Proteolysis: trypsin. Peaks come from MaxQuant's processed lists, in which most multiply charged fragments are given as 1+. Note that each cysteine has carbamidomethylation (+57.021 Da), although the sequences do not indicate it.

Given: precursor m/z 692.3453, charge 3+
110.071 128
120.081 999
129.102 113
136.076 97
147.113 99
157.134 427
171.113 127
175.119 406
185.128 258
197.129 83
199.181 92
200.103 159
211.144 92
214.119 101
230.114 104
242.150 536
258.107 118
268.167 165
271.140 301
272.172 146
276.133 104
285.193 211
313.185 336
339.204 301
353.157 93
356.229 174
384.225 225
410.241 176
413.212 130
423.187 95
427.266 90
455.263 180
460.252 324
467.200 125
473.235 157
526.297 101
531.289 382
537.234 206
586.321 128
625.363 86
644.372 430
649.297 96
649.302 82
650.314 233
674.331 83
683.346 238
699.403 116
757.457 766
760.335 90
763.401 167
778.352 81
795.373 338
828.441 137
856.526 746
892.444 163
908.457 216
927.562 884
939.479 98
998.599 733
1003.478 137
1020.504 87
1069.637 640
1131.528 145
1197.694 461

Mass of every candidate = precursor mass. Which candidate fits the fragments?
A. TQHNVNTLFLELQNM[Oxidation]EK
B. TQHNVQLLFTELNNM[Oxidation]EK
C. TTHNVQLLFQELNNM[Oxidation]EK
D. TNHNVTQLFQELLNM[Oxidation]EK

The answer is D, TNHNVTQLFQELLNM[Oxidation]EK. Tally of matched b and y ions: 7 for A, 4 for B, 3 for C and 11 for D.

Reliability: 99%
Fragment assignments: H immonium = 110.071; F immonium = 120.081; y1-H2O = 129.102; y1 = 147.113; b3 = 353.157; y3 = 423.187; b4 = 467.200; y4-CH4SO = 473.235; y4 = 537.234; y5-CH4SO = 586.321; b6-H2O = 649.302; y5 = 650.314; y6-CH4SO = 699.403; y6 = 763.401; b7-NH3 = 778.352; b7 = 795.373; y7-CH4SO = 828.441; y7 = 892.444; b8 = 908.457; y8-NH3 = 1003.478; y8 = 1020.504